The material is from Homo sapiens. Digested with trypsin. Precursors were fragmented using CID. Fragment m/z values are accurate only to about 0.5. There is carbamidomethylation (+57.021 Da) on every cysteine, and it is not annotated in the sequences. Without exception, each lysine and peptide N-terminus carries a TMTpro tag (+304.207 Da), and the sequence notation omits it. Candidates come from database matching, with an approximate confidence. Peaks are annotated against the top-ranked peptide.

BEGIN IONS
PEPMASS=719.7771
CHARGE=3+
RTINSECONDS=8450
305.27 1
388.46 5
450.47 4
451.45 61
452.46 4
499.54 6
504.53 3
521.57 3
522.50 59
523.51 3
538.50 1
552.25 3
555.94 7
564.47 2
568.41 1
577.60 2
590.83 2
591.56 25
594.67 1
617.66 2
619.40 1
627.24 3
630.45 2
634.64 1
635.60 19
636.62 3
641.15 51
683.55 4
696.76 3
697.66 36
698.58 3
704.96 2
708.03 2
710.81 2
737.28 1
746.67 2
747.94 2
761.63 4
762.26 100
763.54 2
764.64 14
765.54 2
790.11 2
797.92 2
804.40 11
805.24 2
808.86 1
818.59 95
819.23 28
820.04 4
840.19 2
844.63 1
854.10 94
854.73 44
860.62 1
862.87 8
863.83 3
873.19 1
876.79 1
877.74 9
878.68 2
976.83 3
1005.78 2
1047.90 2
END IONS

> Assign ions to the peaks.
mz,ion
451.45,y1
522.50,y2
635.60,y3
764.64,y4
877.74,y5
976.83,y6
499.54,b6 2+
555.94,b7 2+
591.56,b8 2+
641.15,b9 2+
697.66,b10 2+
762.26,b11 2+
818.59,b12 2+
854.10,b13 2+
504.53,y2-H2O
746.67,y4-H2O
761.63,y11-H2O 2+
452.46,y1 M+1
523.51,y2 M+1
765.54,y4 M+1
878.68,y5 M+1

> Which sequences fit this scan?
AEILHEIAVLELAK - confident, 99%

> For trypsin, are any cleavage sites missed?
No missed cleavages.

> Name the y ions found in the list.
y1, y2, y3, y4, y5 and y6.

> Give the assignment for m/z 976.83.
m/z 976.83 is identified as y6, representing the last 6 residues (VLELAK), charge 1+.